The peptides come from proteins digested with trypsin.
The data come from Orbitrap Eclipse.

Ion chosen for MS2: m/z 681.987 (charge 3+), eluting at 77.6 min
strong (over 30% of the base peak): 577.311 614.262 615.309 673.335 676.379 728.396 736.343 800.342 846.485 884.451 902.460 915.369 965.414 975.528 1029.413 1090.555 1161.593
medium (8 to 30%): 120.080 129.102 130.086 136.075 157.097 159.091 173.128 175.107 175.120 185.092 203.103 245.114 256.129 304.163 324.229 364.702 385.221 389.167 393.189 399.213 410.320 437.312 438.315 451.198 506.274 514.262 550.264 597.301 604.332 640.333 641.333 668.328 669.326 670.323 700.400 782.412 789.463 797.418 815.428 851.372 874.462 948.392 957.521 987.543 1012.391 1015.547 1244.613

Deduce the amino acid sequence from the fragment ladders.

Converting the precursor at m/z 681.987 (3+) to neutral mass gives 2042.939 Da.

y ions: C-terminus first, starting mass water plus a proton (19.018):
y1 175.120: +156.102 = R
y2 304.163: +129.043 = E
y3 451.198: +147.035 = M(+15.99)
y4 614.262: +163.064 = Y
y5 800.342: +186.080 = W
y6 915.369: +115.027 = D
y7 1029.413: +114.044 = N
From the last y ion to the whole peptide (MH+): 1014.53 = an unread stretch

With a proton (1.007) as the starting point, the b ladder from the N-terminus reads:
b(n) 385.221: +384.214 = an unread stretch
b(n) 514.262: +129.041 = E
b(n) 615.309: +101.047 = T
b(n) 728.396: +113.087 = L/I
b(n) 815.428: +87.032 = S
b(n) 902.460: +87.032 = S
b(n) 1015.547: +113.087 = L/I
b(n) 1244.613: +229.066 = a gap that fits D + N (order open)

Result: <384.214>ETLSSLNDWYM[Oxidation]ER, incomplete where a mass is shown. I and L are not distinguished.

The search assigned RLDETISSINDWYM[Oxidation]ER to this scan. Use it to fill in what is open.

384.214 = RLD (calculated 384.212)
Total: 2042.937 Da calculated, 2042.939 Da from the precursor.

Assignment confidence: 99%
Fragment annotation: 175.120 = y1, 304.163 = y2, 451.198 = y3, 614.262 = y4, 800.342 = y5, 915.369 = y6, 1029.413 = y7, 385.221 = b3, 514.262 = b4, 615.309 = b5, 728.396 = b6, 364.702 = b6(2+), 815.428 = b7, 902.460 = b8, 1015.547 = b9, 1244.613 = b11, 550.264 = y4-64, 736.343 = y5-64, 851.372 = y6-64, 965.414 = y7-64, 1012.391 = y7-17, 597.301 = b5-18, 797.418 = b7-18, 399.213 = b7-18(2+), 884.451 = b8-18, 700.400 = a6, 874.462 = a8, 987.543 = a9, 136.075 = imm Y, 159.091 = imm W